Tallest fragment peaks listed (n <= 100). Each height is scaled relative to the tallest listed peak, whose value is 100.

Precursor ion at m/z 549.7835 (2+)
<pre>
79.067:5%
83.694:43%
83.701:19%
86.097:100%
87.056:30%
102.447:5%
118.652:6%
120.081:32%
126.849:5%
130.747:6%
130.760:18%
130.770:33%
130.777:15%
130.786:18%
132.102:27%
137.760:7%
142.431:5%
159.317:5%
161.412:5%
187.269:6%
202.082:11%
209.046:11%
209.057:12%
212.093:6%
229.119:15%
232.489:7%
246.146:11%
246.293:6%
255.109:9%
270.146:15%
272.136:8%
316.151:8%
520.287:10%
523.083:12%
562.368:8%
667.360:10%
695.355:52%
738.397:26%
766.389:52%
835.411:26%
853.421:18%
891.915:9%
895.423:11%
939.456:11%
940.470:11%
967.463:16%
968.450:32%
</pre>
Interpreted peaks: 86.097: L/I immonium; 87.056: N immonium; 120.081: F immonium; 132.102: y(1); 202.082: int(SN); 229.119: y(2)-NH3; 246.146: y(2); 255.109: b(2)-NH3; 272.136: b(2); 316.151: y(3)-NH3; 667.360: a(5); 695.355: b(5); 738.397: a(6); 766.389: b(6); 835.411: b(7)-H2O; 853.421: b(7); 967.463: b(8)
Peptide call: DRYIFASNL
Assignment confidence: high
Mods: none; Molecular formula: C50H75N13O15; Calculated mass: 1097.5506 Da; Precursor error: +1.7 ppm; Backbone bonds with an ion: 5 of 8; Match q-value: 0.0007; Protein match: Deoxycytidine kinase (DCK, P27707); Residues: 133-141; Observed mass: 1097.552 Da; Order not fixed by the main ion series: D1-R2, Y3-F5

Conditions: Sampled organism(s): Homo sapiens. Conditions of this sample: material: leukemic blasts; clinical group: acute myeloid leukemia; extract: MHC class I peptides. The peptides were analyzed without enzymatic digestion. Recorded on Q Exactive HF.